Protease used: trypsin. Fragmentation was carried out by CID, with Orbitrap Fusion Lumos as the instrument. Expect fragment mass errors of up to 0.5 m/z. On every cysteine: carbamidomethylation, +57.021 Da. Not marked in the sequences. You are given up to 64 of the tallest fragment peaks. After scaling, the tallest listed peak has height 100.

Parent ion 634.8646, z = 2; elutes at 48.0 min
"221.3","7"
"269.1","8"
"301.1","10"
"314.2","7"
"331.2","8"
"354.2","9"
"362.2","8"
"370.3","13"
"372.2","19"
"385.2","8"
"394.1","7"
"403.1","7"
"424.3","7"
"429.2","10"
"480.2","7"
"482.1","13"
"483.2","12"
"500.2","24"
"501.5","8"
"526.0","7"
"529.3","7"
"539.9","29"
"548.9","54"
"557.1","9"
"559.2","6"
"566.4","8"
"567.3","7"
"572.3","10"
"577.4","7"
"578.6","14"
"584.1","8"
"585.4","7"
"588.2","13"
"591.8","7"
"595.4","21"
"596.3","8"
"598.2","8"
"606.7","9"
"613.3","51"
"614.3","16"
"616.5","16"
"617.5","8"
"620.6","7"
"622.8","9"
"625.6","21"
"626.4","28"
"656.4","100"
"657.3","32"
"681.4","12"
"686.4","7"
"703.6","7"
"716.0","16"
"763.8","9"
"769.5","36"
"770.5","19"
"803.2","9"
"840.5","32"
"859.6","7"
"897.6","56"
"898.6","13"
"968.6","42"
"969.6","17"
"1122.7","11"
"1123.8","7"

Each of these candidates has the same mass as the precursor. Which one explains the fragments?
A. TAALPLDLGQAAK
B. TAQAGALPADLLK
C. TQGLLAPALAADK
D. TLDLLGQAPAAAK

B fits best. How many b and y ions match? 4 for A, 15 for B, 4 for C and 4 for D.

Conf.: 99%
Peak assignments:
mz,ion
559.2,y5
656.4,y6
769.5,y7
385.2,y7++
840.5,y8
897.6,y9
968.6,y10
548.9,y11++
301.1,b3
372.2,b4
429.2,b5
500.2,b6
613.3,b7
1122.7,b12
354.2,b4-H2O
595.4,b7-H2O
585.4,a7
614.3,b7 13C
657.3,y6 13C
770.5,y7 13C
898.6,y9 13C
969.6,y10 13C
1123.8,b12 13C